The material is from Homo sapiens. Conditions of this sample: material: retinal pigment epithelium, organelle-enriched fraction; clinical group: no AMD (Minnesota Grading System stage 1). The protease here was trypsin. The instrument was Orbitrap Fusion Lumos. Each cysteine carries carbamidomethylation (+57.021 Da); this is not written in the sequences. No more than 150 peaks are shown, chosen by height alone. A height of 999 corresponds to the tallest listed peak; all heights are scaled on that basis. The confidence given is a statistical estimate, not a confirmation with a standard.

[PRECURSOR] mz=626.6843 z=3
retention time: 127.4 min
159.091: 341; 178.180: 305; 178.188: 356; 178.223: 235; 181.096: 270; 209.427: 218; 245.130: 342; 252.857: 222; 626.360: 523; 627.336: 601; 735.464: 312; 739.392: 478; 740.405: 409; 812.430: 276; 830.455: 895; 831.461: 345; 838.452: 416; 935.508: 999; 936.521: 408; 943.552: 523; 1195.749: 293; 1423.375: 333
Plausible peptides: {"(pyro)-QPPPLKWLPVGPHIMGK": 0.90}
Modifications: cyclisation to pyroglutamate on the N-terminus; Molecular formula: C91H140N22O19S; Monoisotopic mass: 1877.0386 Da; Share of listed intensity explained: 54%; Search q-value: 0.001; Protein: Thiol S-methyltransferase TMT1B (TMT1B, Q6UX53); Position in protein: 225-241
Ions assigned: 159.091 (immonium W), 181.096 (a2), 245.130 (internal IM), 739.392 (y7), 812.430 (b7-H2O), 830.455 (b7), 831.461 (b7 M+1), 838.452 (y8), 935.508 (y9), 943.552 (b8)